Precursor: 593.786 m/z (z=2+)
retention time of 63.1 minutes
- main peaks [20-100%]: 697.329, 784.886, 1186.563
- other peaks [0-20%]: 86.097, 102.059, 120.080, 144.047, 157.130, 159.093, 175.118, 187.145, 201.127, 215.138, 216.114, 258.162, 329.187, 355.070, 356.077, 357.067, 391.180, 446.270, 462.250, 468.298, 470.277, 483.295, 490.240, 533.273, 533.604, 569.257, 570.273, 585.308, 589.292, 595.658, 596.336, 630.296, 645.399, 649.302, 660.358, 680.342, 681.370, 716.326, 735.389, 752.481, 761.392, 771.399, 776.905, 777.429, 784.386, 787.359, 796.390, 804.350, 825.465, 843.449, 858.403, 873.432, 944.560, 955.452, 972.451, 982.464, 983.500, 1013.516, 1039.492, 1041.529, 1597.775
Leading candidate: FGWVQSYGSR, probability 99%
Matched intensity: 53%; Cleavages seen: 6 of 9; From protein: 5-methyltetrahydropteroyltriglutamate--homocysteine methyltransferase (metE, A0A5E6UR63); Taxon: Pseudomonas fluorescens; Measured neutral mass: 1185.557 Da; Order not fixed by the main ion series: S6-S9
Ions assigned:
| m/z | ion |
|---|---|
| 175.118 | y1 |
| 569.257 | y5 |
| 697.329 | y6 |
| 796.390 | y7 |
| 982.464 | y8 |
| 1039.492 | y9 |
| 391.180 | b3 |
| 490.240 | b4 |
| 462.250 | a4 |
| 1186.563 | p |
| 120.080 | immonium F |
| 159.093 | immonium W |

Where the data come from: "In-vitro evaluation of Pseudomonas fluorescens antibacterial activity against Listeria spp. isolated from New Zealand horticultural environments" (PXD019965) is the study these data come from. The specimen is from Pseudomonas fluorescens. Conditions of this sample: material: cells; medium: BHI broth; time: 24 h growth; extract: whole-cell lysate, tryptic digest. Digestion was done with trypsin. Acquisition was done on TripleTOF 6600.